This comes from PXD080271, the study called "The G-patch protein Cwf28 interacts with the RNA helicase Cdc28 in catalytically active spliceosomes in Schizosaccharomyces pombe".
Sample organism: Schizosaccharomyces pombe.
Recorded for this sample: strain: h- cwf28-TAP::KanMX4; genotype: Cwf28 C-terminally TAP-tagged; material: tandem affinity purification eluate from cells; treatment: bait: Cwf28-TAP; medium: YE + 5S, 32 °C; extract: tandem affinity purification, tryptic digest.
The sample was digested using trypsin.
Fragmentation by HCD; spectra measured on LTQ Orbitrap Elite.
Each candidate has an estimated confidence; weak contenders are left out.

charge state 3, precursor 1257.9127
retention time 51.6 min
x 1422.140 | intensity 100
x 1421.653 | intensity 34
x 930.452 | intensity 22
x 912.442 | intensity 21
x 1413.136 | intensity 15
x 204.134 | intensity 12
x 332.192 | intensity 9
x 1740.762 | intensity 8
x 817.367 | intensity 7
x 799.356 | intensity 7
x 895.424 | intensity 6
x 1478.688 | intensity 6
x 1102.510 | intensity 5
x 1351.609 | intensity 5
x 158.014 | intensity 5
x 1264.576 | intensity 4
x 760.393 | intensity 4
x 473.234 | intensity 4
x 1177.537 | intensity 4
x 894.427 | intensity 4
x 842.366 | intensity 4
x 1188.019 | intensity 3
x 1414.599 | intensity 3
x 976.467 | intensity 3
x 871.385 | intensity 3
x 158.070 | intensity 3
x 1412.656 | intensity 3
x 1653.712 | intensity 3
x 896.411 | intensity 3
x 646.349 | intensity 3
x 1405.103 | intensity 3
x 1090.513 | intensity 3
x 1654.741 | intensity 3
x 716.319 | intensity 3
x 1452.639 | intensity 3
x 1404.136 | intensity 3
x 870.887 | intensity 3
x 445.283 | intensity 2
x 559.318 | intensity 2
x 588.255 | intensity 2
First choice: ATSNVDQTIPASNVNSGDFISSNTSSSNSENSNIQGK, almost certain
Chemical formula: C151H243N47O66 | Monoisotopic mass: 3770.7103 Da | Precursor error: +1.6 ppm | Share of listed intensity explained: 44% | Cleavages seen: 18 of 36 | Source protein: WW domain-containing protein C2F3.14c (SPAC2F3.14c, O14097) | Neutral mass: 3770.716 Da
Assigned peaks: y2 = 204.134, y3 = 332.192, b5 = 473.234, y5 = 559.318, b6 = 588.255, y6 = 646.349, b7 = 716.319, y7 = 760.393, b8-H2O = 799.356, b8 = 817.367, y17++ = 870.887, y17++ iso1 = 871.385, b9-H2O = 912.442, b9 = 930.452, y9 = 976.467, y10 = 1090.513, y11 = 1177.537, y12 = 1264.576, y13 = 1351.609, y28-NH3++ = 1413.136, y14 = 1452.639, y16 = 1653.712, y17 = 1740.762